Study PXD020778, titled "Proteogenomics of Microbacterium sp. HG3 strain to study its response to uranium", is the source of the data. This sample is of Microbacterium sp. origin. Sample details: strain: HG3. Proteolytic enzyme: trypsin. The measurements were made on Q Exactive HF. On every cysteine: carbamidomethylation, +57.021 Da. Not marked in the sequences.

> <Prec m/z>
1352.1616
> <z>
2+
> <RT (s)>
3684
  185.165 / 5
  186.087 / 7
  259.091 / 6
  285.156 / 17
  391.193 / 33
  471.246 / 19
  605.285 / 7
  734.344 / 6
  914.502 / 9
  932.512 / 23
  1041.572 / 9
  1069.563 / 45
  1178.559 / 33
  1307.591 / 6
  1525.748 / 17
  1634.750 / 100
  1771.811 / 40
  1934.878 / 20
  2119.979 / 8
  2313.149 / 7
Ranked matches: {"VIEEIGKYHPTEEPSFIEVDSER": "90%"}
Share of listed intensity explained: 94% | Backbone bonds with an ion: 10 of 22 | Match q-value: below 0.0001 | Precursor neutral mass: 2702.309 Da | Residues whose order the peaks leave open: V1-E4, G6-K7, P10-E12, P14-I17, V19-D20, S21-R23
Peak annotations:
  185.165 a2
  259.091 EE internal
  391.193 y3
  471.246 b4
  605.285 y5
  734.344 y6
  914.502 b8-H2O
  932.512 b8
  1041.572 a9
  1069.563 b9
  1178.559 y10
  1307.591 y11
  1525.748 b13
  1634.750 y14
  1771.811 y15
  1934.878 y16
  2119.979 y18
  2313.149 b20